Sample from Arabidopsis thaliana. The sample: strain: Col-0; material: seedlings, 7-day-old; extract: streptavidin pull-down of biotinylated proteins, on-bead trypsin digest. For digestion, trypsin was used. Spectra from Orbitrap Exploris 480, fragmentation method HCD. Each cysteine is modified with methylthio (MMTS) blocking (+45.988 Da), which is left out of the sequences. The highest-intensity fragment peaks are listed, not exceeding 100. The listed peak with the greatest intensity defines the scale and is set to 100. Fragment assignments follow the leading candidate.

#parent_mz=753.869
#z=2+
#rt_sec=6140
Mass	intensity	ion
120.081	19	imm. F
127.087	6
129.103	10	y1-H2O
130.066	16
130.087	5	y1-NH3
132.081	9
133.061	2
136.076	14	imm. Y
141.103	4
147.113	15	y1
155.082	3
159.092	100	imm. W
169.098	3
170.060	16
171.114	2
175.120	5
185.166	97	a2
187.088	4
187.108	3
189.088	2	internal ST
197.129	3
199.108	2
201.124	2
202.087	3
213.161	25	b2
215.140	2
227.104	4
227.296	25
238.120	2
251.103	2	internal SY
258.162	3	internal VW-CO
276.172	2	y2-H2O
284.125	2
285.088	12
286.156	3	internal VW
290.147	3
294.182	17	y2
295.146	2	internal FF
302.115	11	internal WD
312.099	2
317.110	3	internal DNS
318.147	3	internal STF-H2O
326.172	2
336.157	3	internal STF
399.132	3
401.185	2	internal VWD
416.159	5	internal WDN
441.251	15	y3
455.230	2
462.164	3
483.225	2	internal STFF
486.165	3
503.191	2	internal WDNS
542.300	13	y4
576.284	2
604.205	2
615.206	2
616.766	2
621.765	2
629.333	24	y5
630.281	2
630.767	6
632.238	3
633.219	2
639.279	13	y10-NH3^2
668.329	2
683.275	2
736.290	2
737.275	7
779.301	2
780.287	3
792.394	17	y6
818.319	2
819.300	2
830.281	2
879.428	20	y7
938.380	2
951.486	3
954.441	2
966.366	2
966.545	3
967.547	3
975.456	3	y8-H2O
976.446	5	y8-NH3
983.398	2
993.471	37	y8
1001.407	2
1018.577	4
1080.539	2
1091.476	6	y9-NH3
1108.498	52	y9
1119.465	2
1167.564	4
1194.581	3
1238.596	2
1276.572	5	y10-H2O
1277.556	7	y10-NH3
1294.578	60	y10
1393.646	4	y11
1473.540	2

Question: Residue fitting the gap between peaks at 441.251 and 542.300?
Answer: Difference 101.049, in line with threonine (T) (residue mass 101.048).

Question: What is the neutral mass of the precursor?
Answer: In daltons, 1505.723, from (m/z − 1.00728) × 2.

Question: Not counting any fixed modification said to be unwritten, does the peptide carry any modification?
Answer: None to report.

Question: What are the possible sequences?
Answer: LVWDNSYSTFFK, probability 99%